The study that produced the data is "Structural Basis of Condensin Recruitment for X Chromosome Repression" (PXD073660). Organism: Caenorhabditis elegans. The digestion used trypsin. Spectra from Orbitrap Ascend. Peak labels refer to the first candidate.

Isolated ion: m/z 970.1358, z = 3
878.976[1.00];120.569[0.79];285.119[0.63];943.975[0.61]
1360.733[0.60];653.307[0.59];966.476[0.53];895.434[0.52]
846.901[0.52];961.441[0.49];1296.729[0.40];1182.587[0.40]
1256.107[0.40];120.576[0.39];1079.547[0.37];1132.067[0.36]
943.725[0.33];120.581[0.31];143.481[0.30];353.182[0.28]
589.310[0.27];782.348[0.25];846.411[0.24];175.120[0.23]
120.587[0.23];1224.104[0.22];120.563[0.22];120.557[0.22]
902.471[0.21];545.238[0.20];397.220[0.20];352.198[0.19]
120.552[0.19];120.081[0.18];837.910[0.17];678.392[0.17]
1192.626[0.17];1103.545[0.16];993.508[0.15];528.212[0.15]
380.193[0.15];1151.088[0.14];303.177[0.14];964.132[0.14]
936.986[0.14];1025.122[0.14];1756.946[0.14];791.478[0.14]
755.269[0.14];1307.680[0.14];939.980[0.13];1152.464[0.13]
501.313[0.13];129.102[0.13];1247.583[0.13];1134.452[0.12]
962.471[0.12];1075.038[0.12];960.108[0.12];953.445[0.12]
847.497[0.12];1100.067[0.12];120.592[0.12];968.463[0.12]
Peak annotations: y1 = 175.120; internal-PGNK = 397.220; b5-NH3 = 528.212; b5 = 545.238; y5-CH4SO = 589.310; y5 = 653.307; y6 = 782.348; y16++ = 878.976; y7 = 895.434; y8-CH4SO = 902.471; precursor-H2O+++ = 964.132; y8 = 966.476; y18++ = 993.508; y19++ = 1075.038; y9 = 1079.547; y21-CH4SO++ = 1100.067; y20++ = 1103.545; y21++ = 1132.067; b11-H2O = 1134.452; b11 = 1152.464; y22++ = 1182.587; y10 = 1192.626; y12-CH4SO = 1296.729; y12 = 1360.733; y16 = 1756.946
Putative IDs:
1) T(+27.99)NGIMTGGYNDPGNKPALIALEPM(+15.99)YAR	0.60
2) (+27.99)-TNGIMTGGYNDPGNKPALIALEPM(+15.99)YAR	0.10